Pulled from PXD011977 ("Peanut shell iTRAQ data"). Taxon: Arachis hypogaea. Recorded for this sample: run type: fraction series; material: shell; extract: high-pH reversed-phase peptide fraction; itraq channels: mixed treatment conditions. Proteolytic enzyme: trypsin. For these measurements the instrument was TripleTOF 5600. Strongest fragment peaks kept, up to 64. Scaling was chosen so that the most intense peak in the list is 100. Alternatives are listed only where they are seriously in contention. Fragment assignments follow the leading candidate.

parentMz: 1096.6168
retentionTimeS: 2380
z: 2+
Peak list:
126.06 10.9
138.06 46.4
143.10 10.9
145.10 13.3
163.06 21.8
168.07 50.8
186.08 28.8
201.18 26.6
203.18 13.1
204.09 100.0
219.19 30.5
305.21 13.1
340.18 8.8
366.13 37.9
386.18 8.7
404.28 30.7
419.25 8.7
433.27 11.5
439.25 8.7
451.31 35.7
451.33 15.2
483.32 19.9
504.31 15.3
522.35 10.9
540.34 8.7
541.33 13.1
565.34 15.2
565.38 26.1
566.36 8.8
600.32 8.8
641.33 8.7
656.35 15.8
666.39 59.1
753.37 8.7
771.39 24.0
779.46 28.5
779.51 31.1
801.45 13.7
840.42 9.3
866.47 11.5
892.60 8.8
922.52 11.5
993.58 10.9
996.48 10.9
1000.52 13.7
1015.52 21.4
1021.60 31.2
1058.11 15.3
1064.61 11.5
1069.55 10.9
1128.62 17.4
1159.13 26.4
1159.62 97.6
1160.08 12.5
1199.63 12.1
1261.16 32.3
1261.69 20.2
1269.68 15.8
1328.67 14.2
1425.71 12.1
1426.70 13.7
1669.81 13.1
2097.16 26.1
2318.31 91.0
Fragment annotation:
451.31 y1
522.35 y2
993.58 y7
1064.61 y8
404.28 b1
541.33 b2
656.35 b3
771.39 b4
1015.52 b6
1128.62 b7
1199.63 b8
600.32 b8²⁺
753.37 b4-H2O
305.21 intact tag
Best candidate: (itraq8)-VHDDMLLAASEALAK(itraq8)
Match probability: 0.90
Runners-up: none in contention
PTMs: an iTRAQ 8-plex tag on the N-terminus and an iTRAQ 8-plex tag on K15
Molecular formula: C82[13C]14H162N24[15N]2O29S
Theoretical neutral mass: 2191.2132 Da
Precursor mass error: +2.7 ppm
Bond coverage: 9 of 14
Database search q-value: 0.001
Measured neutral mass: 2191.219 Da
Stretches of unproven order: M5-L6, A9-L13